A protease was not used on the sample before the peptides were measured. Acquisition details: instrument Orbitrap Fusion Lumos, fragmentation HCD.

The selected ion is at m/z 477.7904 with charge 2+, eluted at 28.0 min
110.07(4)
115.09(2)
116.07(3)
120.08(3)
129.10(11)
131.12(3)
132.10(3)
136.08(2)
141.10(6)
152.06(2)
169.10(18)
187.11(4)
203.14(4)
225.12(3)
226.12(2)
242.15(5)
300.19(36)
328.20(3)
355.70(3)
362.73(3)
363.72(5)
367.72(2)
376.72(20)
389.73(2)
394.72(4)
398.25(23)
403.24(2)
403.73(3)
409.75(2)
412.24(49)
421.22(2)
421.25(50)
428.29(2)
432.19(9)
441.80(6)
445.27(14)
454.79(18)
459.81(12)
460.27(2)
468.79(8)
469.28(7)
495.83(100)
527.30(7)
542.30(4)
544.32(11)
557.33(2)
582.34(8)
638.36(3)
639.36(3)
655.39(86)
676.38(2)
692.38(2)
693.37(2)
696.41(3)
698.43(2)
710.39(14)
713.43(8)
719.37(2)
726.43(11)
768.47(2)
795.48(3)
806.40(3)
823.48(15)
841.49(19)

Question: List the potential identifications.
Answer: IQREKPAI
Posterior probability: 0.99

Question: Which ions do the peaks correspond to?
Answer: y1 132.10 | y2 203.14 | y3 300.19 | y4 428.29 | y5 557.33 | y6 713.43 | y7 841.49 | y7²⁺ 421.25 | b2 242.15 | b4 527.30 | b5 655.39 | b5²⁺ 328.20 | b6²⁺ 376.72 | b7 823.48 | b7²⁺ 412.24 | y6-NH3 696.41 | b2-NH3 225.12 | b5-NH3 638.36 | b6-H2O²⁺ 367.72 | b7-H2O²⁺ 403.24 | b7-NH3²⁺ 403.73 | a7 795.48 | parent-H2O²⁺ 468.79 | parent-NH3²⁺ 469.28 | PA-CO internal 141.10 | PA internal 169.10 | QREK internal 542.30